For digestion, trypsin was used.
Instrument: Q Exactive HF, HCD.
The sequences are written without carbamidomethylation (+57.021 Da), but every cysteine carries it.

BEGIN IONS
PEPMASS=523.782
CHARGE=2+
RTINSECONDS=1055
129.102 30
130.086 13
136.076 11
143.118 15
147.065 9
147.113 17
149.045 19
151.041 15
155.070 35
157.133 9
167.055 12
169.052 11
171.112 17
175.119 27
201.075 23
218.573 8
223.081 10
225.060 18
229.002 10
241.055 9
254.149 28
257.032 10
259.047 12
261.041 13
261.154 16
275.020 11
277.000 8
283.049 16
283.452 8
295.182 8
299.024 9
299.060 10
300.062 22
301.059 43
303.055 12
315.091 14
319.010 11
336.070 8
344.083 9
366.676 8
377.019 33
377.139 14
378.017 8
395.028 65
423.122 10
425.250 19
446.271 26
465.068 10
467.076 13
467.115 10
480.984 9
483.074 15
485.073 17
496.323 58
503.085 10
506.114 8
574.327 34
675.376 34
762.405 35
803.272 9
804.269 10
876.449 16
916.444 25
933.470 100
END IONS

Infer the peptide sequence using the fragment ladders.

The precursor sits at m/z 523.782 with charge 2+, so the neutral mass is 1045.549 Da.

Reading the y ions from the C-terminus, with water plus a proton (19.018) as the start:
y1 175.119: +156.101 = R
y(n) 446.271: +271.152 = an unresolved gap
y(n) 574.327: +128.056 = Q
y(n) 675.376: +101.049 = T
y(n) 762.405: +87.029 = S
y(n) 876.449: +114.044 = N
y(n) 933.470: +57.021 = G
Whole peptide (MH+) minus the last y ion: 113.09 = L/I

These singly charged ions give only part of the sequence: LGNSTQ(271.152 Da)R. L is written for L/I.

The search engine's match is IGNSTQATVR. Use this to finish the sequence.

ATV weighs 271.153, for the gap of 271.152.
Total: 1045.552 Da calculated, 1045.549 Da from the precursor.

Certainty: almost certain, 99%
Explained peaks: 143.12 -> a2 | 171.11 -> b2 | 175.12 -> y1 | 446.27 -> y4 | 574.33 -> y5 | 675.38 -> y6 | 762.41 -> y7 | 876.45 -> y8 | 916.44 -> y9-NH3 | 933.47 -> y9